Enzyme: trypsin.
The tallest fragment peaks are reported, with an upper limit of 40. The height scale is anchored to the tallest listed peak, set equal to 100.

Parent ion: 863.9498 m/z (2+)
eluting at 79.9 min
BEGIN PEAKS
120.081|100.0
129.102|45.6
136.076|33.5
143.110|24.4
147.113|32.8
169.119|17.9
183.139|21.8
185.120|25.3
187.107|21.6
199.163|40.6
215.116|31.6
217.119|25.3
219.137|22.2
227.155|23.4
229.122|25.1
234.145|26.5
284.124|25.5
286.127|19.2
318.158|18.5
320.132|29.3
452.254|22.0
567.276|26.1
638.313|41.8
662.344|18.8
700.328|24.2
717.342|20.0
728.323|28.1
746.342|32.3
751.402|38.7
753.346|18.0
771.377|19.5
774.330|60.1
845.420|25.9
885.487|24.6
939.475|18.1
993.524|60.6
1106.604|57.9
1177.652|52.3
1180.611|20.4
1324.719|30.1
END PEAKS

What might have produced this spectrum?
VDSTFALELLADAYAK (prob. 99%)

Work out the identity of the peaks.
- 147.113: y1 +K
- 452.254: y4 +AYA
- 567.276: y5 +D
- 638.313: y6 +A
- 751.402: y7 +L
- 993.524: y9 +EL
- 1106.604: y10 +L
- 1177.652: y11 +A
- 1324.719: y12 +F
- 129.102: y1-H2O
- 284.124: b3-H2O
- 845.420: b8-H2O
- 187.107: a2
- 120.081: imm F
- 136.076: imm Y

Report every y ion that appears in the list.
y1, y4, y5, y6, y7, y9, y10, y11 and y12.

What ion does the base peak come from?
m/z 120.081 is labelled imm F, which refers to the immonium ion of phenylalanine.